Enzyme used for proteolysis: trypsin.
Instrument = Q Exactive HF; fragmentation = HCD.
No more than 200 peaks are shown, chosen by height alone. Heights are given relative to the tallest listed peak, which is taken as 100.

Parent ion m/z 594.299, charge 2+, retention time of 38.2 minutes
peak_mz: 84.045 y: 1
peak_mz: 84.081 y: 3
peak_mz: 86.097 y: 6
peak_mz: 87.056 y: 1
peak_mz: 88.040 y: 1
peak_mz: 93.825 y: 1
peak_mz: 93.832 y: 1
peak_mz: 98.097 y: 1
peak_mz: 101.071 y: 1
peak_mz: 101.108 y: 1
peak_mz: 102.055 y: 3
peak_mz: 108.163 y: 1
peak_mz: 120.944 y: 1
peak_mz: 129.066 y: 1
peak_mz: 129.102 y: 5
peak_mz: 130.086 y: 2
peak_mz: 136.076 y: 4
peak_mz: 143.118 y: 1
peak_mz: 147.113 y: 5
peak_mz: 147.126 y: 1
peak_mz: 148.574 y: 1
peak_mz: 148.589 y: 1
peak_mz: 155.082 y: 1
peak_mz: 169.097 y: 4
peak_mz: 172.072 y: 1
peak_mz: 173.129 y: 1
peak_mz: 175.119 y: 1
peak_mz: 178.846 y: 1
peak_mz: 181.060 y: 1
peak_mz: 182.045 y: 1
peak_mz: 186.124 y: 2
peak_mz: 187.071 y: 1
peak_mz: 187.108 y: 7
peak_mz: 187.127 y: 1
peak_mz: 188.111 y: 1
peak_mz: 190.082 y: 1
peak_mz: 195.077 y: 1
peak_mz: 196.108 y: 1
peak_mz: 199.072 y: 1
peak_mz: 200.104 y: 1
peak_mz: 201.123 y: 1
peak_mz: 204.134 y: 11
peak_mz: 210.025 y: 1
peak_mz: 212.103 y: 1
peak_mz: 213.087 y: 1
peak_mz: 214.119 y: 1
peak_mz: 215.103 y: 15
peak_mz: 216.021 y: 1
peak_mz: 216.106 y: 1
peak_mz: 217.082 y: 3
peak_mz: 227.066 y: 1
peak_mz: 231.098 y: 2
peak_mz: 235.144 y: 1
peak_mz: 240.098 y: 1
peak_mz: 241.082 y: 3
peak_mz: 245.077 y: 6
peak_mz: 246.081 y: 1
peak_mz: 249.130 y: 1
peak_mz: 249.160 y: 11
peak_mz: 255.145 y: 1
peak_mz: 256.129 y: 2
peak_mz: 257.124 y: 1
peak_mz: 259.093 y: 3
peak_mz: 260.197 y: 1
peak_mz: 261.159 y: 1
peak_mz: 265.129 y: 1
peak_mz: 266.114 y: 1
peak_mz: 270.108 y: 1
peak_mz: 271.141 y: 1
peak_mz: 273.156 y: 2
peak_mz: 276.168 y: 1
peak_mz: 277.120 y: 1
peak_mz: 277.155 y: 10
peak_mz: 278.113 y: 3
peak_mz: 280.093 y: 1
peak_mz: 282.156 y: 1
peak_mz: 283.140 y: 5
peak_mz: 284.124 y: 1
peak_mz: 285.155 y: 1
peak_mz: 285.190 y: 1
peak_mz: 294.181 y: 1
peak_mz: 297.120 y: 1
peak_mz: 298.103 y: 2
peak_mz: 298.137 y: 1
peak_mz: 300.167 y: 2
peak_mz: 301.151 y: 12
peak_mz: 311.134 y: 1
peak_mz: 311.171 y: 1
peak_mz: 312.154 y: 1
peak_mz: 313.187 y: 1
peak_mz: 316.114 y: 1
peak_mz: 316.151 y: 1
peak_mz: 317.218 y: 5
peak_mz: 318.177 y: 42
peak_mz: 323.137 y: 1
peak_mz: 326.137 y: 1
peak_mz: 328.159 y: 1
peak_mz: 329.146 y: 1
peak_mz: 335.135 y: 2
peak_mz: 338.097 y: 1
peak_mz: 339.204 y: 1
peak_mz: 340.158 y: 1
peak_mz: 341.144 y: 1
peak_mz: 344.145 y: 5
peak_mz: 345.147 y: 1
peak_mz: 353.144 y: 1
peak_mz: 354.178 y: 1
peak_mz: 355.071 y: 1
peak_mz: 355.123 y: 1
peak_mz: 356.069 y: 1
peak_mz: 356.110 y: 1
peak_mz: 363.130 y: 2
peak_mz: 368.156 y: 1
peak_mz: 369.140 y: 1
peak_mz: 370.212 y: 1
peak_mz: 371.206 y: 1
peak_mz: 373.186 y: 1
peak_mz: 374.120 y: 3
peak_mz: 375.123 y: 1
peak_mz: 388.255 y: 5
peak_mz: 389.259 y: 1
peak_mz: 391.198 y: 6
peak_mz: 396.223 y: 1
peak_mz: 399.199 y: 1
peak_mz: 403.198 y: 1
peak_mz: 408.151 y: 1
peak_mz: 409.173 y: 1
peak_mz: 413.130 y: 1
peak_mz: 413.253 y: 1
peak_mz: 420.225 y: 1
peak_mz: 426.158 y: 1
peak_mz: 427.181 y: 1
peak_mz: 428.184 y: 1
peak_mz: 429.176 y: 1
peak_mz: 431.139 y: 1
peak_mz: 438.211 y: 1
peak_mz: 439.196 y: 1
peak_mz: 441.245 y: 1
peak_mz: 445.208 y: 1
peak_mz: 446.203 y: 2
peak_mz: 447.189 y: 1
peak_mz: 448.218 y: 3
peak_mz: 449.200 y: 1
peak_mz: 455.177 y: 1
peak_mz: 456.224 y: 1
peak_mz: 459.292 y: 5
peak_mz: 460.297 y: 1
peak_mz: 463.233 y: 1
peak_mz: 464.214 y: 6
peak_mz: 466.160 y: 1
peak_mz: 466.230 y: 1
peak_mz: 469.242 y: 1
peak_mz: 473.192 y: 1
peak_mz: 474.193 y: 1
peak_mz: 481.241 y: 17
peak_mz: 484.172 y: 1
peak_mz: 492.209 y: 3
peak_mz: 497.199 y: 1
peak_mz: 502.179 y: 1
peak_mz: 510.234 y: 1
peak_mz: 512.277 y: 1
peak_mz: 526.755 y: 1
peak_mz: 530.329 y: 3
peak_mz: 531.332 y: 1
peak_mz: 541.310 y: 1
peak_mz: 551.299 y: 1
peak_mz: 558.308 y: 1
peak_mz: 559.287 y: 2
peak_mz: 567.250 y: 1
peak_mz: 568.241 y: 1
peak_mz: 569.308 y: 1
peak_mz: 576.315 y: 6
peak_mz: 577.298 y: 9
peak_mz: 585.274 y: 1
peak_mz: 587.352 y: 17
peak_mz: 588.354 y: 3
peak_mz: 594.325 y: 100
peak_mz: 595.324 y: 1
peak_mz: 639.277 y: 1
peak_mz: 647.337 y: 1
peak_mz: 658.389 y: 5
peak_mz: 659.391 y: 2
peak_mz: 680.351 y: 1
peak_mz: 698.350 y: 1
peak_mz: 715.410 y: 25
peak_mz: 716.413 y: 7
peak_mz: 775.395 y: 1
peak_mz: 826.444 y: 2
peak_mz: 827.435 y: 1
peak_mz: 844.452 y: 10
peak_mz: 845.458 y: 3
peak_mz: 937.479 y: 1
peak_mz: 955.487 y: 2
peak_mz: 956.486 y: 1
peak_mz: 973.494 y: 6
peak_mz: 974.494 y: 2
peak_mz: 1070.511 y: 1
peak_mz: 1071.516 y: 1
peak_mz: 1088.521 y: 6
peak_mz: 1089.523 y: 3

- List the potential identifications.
  1. VDEEGAGAAAGLK, probability 99%

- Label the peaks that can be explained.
  715.410 y9
587.352 y7
215.103 b2
844.452 y10
187.108 a2
716.413 y9 isotope
973.494 y11
86.097 immonium L/I
1088.521 y12
658.389 y8
344.145 b3
388.255 y4
459.292 y5
147.113 y1
129.102 y1-H2O
317.218 y3
845.458 y10 isotope
588.354 y7 isotope
374.120 internal DEE
84.081 immonium K-NH3
102.055 immonium E
1089.523 y12 isotope
530.329 y6
826.444 y10-H2O
974.494 y11 isotope
298.103 internal EEG-H2O
130.086 y1-NH3
955.487 y11-H2O
659.391 y8 isotope
84.045 immonium E-H2O
316.151 a3
216.106 b2 isotope
260.197 y2
326.137 b3-H2O
431.139 internal DEEG
356.110 internal DEE-H2O
460.297 y5 isotope
389.259 y4 isotope
257.124 internal GAGA
531.332 y6 isotope
316.114 internal EEG
1070.511 y12-H2O
956.486 y11-H2O isotope
473.192 b4
345.147 b3 isotope
455.177 b4-H2O
294.181 y7++
200.104 internal AGA
271.141 internal AGAA
1071.516 y12-H2O isotope
101.108 immonium K
313.187 internal AAGL
88.040 immonium D
188.111 a2 isotope
375.123 internal DEE isotope
214.119 internal AAA